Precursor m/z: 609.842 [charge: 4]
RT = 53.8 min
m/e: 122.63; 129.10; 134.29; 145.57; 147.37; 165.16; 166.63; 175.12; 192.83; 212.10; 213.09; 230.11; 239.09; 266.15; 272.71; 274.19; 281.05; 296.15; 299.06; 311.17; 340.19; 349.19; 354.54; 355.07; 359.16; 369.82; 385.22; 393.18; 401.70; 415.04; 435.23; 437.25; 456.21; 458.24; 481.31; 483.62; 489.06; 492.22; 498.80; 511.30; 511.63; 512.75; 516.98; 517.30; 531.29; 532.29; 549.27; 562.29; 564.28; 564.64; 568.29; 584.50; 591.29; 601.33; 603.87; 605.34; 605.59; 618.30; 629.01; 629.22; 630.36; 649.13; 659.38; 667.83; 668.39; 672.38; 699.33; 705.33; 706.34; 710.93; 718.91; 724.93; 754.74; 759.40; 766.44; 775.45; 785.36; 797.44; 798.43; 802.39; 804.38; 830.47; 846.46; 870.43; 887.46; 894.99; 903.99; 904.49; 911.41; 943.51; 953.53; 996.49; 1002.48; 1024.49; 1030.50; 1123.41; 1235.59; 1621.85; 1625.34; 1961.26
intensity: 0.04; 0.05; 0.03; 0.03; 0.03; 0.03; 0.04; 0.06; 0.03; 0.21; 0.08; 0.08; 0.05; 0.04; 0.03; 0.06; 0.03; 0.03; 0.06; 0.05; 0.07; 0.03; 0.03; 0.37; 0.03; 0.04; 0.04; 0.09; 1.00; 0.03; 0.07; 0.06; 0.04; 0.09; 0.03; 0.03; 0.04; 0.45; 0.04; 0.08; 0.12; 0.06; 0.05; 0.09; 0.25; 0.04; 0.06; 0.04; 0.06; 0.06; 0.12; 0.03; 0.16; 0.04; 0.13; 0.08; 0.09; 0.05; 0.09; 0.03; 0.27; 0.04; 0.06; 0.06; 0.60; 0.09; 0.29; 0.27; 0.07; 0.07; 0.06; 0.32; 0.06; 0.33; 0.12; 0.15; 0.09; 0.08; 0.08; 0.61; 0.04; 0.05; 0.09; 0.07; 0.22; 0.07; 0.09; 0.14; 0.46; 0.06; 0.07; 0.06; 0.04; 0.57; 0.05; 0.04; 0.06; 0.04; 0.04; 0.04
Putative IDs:
1. ARIEKPSTLPLELTQEVQEVR: 0.99
Molecular formula: C106H182N30O35
Share of listed intensity explained: 32%
Cleavages seen: 10 of 20
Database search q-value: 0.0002
Species: Schizosaccharomyces pombe
Order taken from the database: A1-L9, P10-L11, Q18-E19
Identified fragments: 668.39 (b12++), 759.40 (y6), 724.93 (b13++), 630.36 (y5), 531.29 (y4), 887.46 (y7), 775.45 (b14++), 904.49 (b16++ 13C), 603.87 (b11++), 766.44 (b14-H2O++), 903.99 (b16++), 605.59 (parent-NH3++++), 517.30 (b14+++), 605.34 (parent-H2O++++), 953.53 (b17++), 894.99 (b16-H2O++), 435.23 (y7-H2O++), 340.19 (int PLE), 870.43 (y7-NH3), 659.38 (b12-H2O++), 274.19 (y2), 754.74 (b20+++), 175.12 (y1), 830.47 (b15-H2O++), 385.22 (y3-H2O), 498.80 (b9++), 266.15 (y4++), 359.16 (int TQE), 483.62 (b13+++)
Likely interfering peptide: VVTHMMPDLPNVGMER (3+, m/z 609.30): 437.25 (b4), 492.22 (y4), 568.29 (b5), 591.29 (y5), 699.33 (b6), 705.33 (y6), 802.39 (y7), 911.41 (b8), 1024.49 (b9), 1030.50 (y9), 1235.59 (b11)

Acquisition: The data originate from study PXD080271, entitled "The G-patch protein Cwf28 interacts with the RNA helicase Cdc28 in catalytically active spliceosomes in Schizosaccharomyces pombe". Organism: Schizosaccharomyces pombe. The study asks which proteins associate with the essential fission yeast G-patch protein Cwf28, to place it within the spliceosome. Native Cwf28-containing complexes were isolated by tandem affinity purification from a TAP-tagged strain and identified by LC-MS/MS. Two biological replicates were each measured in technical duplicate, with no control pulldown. Recorded for this sample: strain: h- cwf28-TAP::KanMX4; genotype: Cwf28 C-terminally TAP-tagged; material: tandem affinity purification eluate from cells; treatment: bait: Cwf28-TAP; medium: YE + 5S, 32 °C; extract: tandem affinity purification, tryptic digest. Enzyme used for proteolysis: trypsin. Note that the data were acquired on LTQ Orbitrap Elite with HCD fragmentation.